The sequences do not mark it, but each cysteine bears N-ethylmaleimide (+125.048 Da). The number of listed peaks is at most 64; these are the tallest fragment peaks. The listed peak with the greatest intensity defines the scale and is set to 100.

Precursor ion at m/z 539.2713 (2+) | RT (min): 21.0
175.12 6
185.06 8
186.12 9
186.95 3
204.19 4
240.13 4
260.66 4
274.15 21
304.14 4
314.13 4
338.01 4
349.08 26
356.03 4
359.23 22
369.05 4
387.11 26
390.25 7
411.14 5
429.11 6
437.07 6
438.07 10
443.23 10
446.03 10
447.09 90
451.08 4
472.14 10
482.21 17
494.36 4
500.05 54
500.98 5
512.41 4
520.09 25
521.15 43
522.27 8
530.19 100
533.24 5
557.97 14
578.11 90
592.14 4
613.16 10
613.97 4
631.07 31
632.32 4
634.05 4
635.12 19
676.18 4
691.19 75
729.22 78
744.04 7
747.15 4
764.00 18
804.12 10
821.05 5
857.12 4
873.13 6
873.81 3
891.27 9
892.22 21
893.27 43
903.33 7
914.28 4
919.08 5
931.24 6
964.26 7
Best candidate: TGDILMGNTR (confidence 99%)
Modifications: none
Elemental formula: C43H76N14O16S
Matched intensity: 55%
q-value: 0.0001
Neutral mass: 1076.528 Da
Peak identities:
175.12  y1
390.25  y3
447.09  y4
578.11  y5
691.19  y6
804.12  y7
274.15  b3
387.11  b4
500.05  b5
631.07  b6
903.33  b9
429.11  y4-H2O
369.05  b4-H2O
482.21  b5-H2O
613.16  b6-H2O
359.23  a4
472.14  a5
530.19  p-H2O++
500.98  b5 isotope
613.97  b6-H2O isotope

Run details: Proteins were cut into peptides with trypsin. Fragmentation by CID; spectra measured on Orbitrap Fusion Lumos. MS2 resolution: low (0.5 m/z tolerance).